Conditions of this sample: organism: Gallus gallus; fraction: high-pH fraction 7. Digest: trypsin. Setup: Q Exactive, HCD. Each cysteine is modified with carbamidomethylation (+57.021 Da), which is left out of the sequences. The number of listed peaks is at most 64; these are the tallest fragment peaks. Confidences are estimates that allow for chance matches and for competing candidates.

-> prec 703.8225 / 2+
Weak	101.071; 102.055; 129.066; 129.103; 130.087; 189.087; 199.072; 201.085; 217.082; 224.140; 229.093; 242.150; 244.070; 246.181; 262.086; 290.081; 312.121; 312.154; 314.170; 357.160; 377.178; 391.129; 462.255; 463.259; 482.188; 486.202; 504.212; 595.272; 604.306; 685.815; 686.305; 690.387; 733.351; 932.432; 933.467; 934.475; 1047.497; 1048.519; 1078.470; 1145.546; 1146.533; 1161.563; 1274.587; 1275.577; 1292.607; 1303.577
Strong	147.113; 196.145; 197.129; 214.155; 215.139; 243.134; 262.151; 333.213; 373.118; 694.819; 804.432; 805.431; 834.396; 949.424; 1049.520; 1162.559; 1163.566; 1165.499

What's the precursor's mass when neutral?
The calculation (m/z − 1.00728) × 2 returns 1405.630 Da.

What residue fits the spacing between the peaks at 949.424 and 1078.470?
Here the gap is 129.046, a match for glutamate (E) with its residue mass of 129.043.

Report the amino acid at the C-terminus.
R = arginine.

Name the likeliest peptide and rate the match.
QISEDTENLDSR, almost certain, 99%

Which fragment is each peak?
- a1, 101.07
- immonium E, 102.06
- a2, 214.16
- b2-H2O, 224.14
- b2, 242.15
- y2, 262.15
- b3-NH3, 312.15
- y3, 377.18
- y5, 604.31
- precursor-H2O 2+, 694.82
- y6, 733.35
- y7, 834.40
- y8, 949.42
- y9, 1078.47
- y10, 1165.50